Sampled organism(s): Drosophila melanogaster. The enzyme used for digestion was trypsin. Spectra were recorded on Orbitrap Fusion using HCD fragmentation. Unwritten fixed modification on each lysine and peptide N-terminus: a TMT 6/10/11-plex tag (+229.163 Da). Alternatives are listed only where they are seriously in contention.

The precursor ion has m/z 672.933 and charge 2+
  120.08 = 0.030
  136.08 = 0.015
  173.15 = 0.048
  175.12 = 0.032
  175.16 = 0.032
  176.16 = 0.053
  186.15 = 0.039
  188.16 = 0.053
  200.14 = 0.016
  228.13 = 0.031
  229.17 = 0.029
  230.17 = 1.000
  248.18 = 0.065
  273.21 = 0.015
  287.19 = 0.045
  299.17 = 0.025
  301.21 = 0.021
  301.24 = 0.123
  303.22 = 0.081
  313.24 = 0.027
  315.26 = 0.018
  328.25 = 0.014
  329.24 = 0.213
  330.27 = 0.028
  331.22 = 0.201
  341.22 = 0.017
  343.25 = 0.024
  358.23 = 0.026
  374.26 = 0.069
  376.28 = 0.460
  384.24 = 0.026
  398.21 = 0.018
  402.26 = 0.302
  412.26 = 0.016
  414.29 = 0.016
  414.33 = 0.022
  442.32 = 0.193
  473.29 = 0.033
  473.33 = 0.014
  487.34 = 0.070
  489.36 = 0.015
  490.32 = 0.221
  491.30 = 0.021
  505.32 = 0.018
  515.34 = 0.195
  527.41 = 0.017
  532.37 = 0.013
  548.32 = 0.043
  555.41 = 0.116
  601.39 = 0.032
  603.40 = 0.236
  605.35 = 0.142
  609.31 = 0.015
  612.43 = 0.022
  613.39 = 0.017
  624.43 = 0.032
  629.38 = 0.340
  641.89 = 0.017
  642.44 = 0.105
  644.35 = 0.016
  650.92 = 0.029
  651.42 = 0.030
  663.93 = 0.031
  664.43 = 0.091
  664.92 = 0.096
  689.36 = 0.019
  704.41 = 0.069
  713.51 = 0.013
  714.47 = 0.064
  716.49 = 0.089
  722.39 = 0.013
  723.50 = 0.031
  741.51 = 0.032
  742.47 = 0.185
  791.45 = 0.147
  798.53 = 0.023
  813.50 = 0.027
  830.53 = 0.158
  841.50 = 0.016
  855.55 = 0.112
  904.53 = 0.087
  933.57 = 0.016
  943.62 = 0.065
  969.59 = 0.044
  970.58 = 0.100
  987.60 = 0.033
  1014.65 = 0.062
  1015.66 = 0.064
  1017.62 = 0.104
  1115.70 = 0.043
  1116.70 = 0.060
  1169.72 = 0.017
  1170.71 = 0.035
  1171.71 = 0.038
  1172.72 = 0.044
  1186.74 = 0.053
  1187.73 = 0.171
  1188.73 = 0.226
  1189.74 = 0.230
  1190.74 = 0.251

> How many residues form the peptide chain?
Length: 8 residues.

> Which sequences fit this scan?
- TAINILNK	99%

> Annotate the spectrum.
230.17 whole tag
376.28 y1
629.38 b4
402.26 b2
603.40 y3
490.32 y2
331.22 b1
515.34 b3
742.47 b5
830.53 y5
855.55 b6
664.92 prec-NH3^2+ M+1
664.43 prec-NH3^2+
716.49 y4
303.22 a1
487.34 a3
374.26 a2
943.62 y6
1015.66 y7 M+1
714.47 a5
1014.65 y7
969.59 b7
473.29 y2-NH3
601.39 a4
663.93 prec-H2O^2+
813.50 y5-NH3
384.24 b2-H2O
299.17 internal-AIN
341.22 internal-INI
412.26 internal-AINI
Looks chimeric with: VLLSVGGDK, 2+, precursor 673.43. Ions: b2 442.32, y2 491.30, y3 548.32, b3 555.41, y4 605.35, b4 642.44, y5 704.41, b5 741.51, y6 791.45, b6 798.53, y7 904.53, b8 970.58, y8 1017.62